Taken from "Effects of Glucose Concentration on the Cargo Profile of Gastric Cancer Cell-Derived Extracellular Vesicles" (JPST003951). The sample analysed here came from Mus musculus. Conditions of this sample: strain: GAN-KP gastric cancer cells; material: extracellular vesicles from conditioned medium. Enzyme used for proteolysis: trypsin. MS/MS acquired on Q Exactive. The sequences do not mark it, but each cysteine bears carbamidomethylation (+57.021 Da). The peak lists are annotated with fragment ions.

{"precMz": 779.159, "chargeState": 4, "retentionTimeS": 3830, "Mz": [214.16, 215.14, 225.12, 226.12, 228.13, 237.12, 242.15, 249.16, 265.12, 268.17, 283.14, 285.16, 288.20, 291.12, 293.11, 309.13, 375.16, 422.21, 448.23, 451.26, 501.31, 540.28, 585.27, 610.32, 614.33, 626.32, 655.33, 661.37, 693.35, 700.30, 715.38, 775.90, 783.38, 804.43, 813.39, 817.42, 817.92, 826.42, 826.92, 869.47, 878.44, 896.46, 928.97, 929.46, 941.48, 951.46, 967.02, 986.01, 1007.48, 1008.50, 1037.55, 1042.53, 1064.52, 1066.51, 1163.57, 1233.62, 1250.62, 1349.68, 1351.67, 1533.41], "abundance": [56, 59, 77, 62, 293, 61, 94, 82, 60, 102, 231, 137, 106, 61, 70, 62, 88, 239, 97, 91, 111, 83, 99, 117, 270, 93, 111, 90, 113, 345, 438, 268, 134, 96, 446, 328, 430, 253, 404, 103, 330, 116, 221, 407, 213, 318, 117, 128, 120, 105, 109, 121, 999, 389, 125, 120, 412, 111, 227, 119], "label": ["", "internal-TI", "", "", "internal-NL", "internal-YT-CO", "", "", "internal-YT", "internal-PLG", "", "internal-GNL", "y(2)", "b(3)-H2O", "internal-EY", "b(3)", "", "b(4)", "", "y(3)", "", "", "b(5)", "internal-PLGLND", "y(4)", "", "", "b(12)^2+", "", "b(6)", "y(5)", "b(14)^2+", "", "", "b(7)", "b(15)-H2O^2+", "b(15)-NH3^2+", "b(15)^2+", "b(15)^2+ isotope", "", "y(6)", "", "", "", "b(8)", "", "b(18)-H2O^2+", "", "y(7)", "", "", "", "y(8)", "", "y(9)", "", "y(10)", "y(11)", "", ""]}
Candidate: HGNLYDLKPLGLNDTIVSVGEYTYYLR (99%)
Chemical formula: C143H217N35O43
Calculated mass: 3112.5870 Da
Backbone bonds with an ion: 19 of 26
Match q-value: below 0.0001
From protein: Cation-independent mannose-6-phosphate receptor (Igf2r, Q07113)
Organism: Mus musculus
Neutral mass: 3112.607 Da
Residues whose order the peaks leave open: H1-N3, P9-L12, N13-D14, L26-R27